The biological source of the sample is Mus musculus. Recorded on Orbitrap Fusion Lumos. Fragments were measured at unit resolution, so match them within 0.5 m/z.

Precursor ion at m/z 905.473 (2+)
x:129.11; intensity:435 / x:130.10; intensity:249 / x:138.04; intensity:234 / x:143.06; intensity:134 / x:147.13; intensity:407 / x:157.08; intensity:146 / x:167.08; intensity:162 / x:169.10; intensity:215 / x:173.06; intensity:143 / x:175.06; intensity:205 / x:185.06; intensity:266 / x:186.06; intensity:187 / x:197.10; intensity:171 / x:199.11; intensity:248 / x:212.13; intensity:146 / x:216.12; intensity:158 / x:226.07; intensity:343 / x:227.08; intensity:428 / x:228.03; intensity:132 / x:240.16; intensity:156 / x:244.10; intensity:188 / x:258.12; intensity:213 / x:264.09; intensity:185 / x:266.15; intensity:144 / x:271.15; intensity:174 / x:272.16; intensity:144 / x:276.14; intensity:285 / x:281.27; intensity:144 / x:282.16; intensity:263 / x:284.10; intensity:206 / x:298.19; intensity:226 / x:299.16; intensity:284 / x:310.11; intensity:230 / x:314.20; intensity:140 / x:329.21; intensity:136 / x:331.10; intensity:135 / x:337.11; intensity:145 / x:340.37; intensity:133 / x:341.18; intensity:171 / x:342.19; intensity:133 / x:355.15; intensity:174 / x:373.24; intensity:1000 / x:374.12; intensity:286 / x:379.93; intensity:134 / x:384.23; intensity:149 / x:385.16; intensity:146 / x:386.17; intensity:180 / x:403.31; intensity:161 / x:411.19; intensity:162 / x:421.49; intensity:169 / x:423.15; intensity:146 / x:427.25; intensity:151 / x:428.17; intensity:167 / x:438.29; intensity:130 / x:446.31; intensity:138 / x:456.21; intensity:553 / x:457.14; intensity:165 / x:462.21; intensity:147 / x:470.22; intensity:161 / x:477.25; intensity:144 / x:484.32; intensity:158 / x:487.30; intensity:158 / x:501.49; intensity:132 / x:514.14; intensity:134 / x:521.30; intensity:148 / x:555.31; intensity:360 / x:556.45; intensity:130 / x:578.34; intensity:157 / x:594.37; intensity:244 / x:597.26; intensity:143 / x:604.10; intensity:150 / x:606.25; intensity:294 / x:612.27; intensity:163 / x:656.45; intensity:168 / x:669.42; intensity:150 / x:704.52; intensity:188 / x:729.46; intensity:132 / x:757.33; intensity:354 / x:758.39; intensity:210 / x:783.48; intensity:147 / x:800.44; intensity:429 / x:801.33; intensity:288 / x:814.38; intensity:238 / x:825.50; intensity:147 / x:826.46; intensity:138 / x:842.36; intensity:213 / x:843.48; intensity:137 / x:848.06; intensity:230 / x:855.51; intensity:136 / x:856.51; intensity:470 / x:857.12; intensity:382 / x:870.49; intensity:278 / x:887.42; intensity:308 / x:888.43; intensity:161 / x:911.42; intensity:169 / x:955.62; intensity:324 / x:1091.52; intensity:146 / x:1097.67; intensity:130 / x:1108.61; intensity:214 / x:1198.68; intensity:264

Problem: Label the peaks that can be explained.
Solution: {"y(1)": 147.13, "y(4)": 484.32, "y(5)": 612.27, "b(2)": 258.12, "b(3)": 355.15, "b(4)": 456.21, "b(5)": 555.31, "b(6)": 656.45, "b(7)": 757.33, "b(8)": 870.49, "b(10)": 1097.67, "b(11)": 1198.68, "y(1)-H2O": 129.11, "y(3)-H2O": 299.16, "y(4)-H3PO4": 386.17, "y(9)-H3PO4": 955.62, "b(2)-H2O": 240.16, "b(3)-H2O": 337.11, "b(4)-H2O": 438.29, "a(7) or y(7)-H3PO4": 729.46, "parent-H3PO4(2+)": 856.51, "b(4) iso1": 457.14, "b(5) iso1": 556.45, "b(7) iso1": 758.39}

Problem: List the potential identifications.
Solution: KEPTVTTILNTQS(+79.97)IGK
Confidence in the match: very high